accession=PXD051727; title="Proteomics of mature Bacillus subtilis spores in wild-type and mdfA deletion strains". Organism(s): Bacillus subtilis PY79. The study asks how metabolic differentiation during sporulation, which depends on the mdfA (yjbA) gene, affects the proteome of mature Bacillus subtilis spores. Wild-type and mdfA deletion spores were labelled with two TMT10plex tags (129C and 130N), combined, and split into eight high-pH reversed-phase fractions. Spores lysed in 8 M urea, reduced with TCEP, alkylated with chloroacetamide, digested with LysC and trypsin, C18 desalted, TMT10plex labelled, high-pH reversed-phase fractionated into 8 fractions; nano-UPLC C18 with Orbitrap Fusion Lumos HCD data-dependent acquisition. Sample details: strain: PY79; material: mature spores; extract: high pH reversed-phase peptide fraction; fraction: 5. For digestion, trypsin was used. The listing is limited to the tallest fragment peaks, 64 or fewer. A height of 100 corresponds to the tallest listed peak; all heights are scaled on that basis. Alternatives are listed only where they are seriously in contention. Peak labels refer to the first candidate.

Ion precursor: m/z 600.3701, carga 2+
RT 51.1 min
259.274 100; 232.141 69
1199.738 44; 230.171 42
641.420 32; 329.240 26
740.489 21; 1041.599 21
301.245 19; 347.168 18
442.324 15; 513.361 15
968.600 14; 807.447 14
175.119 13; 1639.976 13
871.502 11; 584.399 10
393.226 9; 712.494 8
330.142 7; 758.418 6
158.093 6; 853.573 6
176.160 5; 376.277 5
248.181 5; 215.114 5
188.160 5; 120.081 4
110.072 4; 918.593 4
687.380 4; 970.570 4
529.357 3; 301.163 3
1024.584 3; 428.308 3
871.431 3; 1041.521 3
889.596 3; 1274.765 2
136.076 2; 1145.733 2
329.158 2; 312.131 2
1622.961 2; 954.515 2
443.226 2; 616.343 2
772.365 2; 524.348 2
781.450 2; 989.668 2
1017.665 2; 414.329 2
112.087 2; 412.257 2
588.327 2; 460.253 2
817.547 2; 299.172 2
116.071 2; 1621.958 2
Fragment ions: y2 at 232.141 | p at 1199.738 | intact tag at 230.171 | b5 at 641.420 | b1 at 329.240 | b6 at 740.489 | a1 at 301.245 | y3 at 347.168 | b2 at 442.324 | b3 at 513.361 | b8 at 968.600 | y1 at 175.119 | y9 at 871.502 | b4 at 584.399 | a6 at 712.494 | y3-NH3 at 330.142 | y8 at 758.418 | y1-NH3 at 158.093 | b7 at 853.573 | y2-NH3 at 215.114 | y7 at 687.380 | y3-H2O at 329.158 | y4-NH3 at 443.226 | y6 at 616.343 | a2 at 414.329 | imm R-NH3 at 112.087 | y4 at 460.253 | int(AAGV) at 299.172
Candidate sequences:
1. (tmt)-VLAAGVIDGR (99%)
Calculated mass: 1198.7237 Da
Share of listed intensity explained: 63%
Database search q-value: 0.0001
Species: Bacillus subtilis
Neutral mass: 1198.726 Da